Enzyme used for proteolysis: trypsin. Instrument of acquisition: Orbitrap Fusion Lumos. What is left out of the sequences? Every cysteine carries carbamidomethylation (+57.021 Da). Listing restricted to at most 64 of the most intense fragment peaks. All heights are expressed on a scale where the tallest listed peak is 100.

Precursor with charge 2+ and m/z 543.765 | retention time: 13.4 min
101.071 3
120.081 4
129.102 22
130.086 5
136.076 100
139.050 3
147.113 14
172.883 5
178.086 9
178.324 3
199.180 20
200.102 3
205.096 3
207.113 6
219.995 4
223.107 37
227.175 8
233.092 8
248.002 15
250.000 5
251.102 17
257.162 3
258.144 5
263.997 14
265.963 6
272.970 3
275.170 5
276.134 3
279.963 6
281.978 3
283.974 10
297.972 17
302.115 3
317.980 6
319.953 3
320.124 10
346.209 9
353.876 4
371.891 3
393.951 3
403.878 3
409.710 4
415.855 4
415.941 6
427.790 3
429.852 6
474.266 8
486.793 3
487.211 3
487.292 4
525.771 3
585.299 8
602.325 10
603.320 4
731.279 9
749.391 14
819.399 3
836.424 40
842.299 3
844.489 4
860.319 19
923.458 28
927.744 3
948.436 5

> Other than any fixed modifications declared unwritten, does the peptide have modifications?
None.

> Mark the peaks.
y1 +K (147.113) | y2 +Q (275.170) | y3 +A (346.209) | y4 +Q (474.266) | y5 +Q (602.325) | y6 +F (749.391) | y7 +S (836.424) | y8 +S (923.458) | b2 +YS (251.102) | y1-H2O (129.102) | y1-NH3 (130.086) | y2-H2O (257.162) | y2-NH3 (258.144) | y5-NH3 (585.299) | y7-NH3 (819.399) | y7-H2O^2 (409.710) | b2-H2O (233.092) | b3-H2O (320.124) | a2 (223.107) | QA internal (200.102) | FQ internal (276.134) | imm Q (101.071) | imm F (120.081) | imm Y (136.076)

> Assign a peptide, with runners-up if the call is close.
YSSFQQAQK
Confidence in the match: almost certain